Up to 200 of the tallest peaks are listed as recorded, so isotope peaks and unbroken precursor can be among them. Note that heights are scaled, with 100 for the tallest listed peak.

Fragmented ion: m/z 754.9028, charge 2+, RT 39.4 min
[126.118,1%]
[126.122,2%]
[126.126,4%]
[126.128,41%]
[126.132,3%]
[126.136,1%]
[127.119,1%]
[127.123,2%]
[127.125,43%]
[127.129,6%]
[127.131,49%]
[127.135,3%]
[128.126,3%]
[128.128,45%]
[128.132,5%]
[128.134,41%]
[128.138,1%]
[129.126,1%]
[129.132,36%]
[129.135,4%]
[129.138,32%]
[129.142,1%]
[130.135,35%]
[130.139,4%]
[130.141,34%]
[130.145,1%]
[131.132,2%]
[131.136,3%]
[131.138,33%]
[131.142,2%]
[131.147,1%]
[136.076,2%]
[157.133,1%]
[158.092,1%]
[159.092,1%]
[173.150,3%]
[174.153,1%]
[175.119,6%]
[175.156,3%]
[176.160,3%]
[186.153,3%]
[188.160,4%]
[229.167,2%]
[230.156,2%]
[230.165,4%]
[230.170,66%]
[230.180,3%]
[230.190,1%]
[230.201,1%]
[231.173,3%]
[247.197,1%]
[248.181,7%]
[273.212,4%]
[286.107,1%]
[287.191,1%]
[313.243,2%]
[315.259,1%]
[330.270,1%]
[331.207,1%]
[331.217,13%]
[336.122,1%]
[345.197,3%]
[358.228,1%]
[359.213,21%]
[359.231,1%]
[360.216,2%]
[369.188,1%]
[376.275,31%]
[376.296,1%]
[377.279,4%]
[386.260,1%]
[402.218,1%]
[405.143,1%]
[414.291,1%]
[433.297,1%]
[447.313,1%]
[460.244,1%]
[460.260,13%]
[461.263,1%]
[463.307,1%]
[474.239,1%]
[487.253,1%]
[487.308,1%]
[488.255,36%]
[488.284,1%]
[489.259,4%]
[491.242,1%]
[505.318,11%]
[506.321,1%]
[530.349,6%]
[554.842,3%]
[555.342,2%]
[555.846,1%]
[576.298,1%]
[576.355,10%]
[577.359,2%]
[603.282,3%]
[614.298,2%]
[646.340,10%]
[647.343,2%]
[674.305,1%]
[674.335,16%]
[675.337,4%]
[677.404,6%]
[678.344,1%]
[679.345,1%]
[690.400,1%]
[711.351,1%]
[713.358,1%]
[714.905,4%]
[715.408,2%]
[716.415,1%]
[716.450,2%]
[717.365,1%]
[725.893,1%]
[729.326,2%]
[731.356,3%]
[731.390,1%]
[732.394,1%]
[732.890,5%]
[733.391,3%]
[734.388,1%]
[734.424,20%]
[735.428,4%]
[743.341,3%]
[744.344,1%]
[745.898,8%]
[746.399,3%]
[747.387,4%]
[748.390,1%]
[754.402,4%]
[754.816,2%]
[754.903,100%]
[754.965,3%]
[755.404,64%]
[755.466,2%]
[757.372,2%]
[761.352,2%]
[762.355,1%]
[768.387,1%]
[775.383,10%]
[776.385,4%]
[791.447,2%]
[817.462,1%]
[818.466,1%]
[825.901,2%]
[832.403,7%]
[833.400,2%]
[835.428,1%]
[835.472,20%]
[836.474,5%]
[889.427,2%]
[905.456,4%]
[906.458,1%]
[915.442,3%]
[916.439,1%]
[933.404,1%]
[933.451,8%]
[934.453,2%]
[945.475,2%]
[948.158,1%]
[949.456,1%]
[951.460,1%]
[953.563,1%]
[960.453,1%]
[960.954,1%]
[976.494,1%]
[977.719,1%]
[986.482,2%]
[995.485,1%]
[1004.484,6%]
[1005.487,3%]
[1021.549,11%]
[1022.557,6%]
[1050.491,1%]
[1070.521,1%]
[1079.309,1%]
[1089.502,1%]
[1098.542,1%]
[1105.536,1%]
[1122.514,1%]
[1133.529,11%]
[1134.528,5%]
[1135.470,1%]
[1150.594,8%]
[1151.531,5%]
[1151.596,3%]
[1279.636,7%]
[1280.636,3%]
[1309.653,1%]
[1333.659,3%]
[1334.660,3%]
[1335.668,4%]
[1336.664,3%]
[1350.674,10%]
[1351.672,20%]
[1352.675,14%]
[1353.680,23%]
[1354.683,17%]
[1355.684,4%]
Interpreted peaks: 376.28 is y1 +K(tmt) | 505.32 is y2 +E | 576.36 is y3 +A | 677.40 is y4 +T | 734.42 is y5 +G | 835.47 is y6 +T | 1021.55 is y7 +W | 1150.59 is y8 +E | 359.21 is b1 +(tmt)-E | 488.26 is b2 +E | 674.34 is b3 +W | 775.38 is b4 +T | 832.40 is b5 +G | 933.45 is b6 +T | 1004.48 is b7 +A | 1133.53 is b8 +E | 487.31 is y2-18 | 817.46 is y6-18 | 757.37 is b4-18 | 915.44 is b6-18 | 986.48 is b7-18 | 331.22 is a1 | 460.26 is a2 | 646.34 is a3 | 747.39 is a4 | 905.46 is a6 | 976.49 is a7 | 1105.54 is a8 | 745.90 is prec-18^2 | 754.90 is prec^2 | 159.09 is imm(W) | 230.17 is whole tag | 126.12 is reporter ion | 126.12 is reporter ion | 126.13 is reporter ion | 126.13 is reporter ion | 126.13 is reporter ion | 126.14 is reporter ion | 127.12 is reporter ion | 127.12 is reporter ion | 127.13 is reporter ion | 127.13 is reporter ion | 127.13 is reporter ion | 127.14 is reporter ion | 128.13 is reporter ion | 128.13 is reporter ion | 128.13 is reporter ion | 128.13 is reporter ion | 128.14 is reporter ion | 129.13 is reporter ion | 129.13 is reporter ion | 129.14 is reporter ion | 129.14 is reporter ion | 129.14 is reporter ion | 130.14 is reporter ion | 130.14 is reporter ion | 130.14 is reporter ion | 130.15 is reporter ion | 131.13 is reporter ion | 131.14 is reporter ion | 131.14 is reporter ion | 131.14 is reporter ion | 131.15 is reporter ion | 360.22 is b1 iso1 | 377.28 is y1 iso1 | 461.26 is a2 iso1 | 489.26 is b2 iso1 | 506.32 is y2 iso1 | 577.36 is y3 iso1 | 647.34 is a3 iso1 | 675.34 is b3 iso1 | 735.43 is y5 iso1 | 746.40 is prec-18^2 iso1 | 748.39 is a4 iso1 | 755.40 is prec^2 iso1 | 776.39 is b4 iso1 | 818.47 is y6-18 iso1 | 833.40 is b5 iso1 | 836.47 is y6 iso1 | 906.46 is a6 iso1 | 916.44 is b6-18 iso1 | 934.45 is b6 iso1 | 1005.49 is b7 iso1 | 1022.56 is y7 iso1 | 1134.53 is b8 iso1 | 1151.60 is y8 iso1
Best match: (tmt)-EEWTGTAEK(tmt)
Confidence: near certain, 99%
Cleavages seen: 8 of 8
Protein's organism: Drosophila melanogaster
Order taken from the database: none

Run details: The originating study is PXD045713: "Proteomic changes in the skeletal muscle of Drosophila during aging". Sampled organism(s): Drosophila melanogaster. Recorded for this sample: run type: fraction series; strain: w1118; material: thorax (skeletal muscle), male; mixed conditions: age 1 week and 8 weeks; fraction: 4. Cleavage enzyme: trypsin. MS instrument: Orbitrap Fusion | fragmentation: HCD.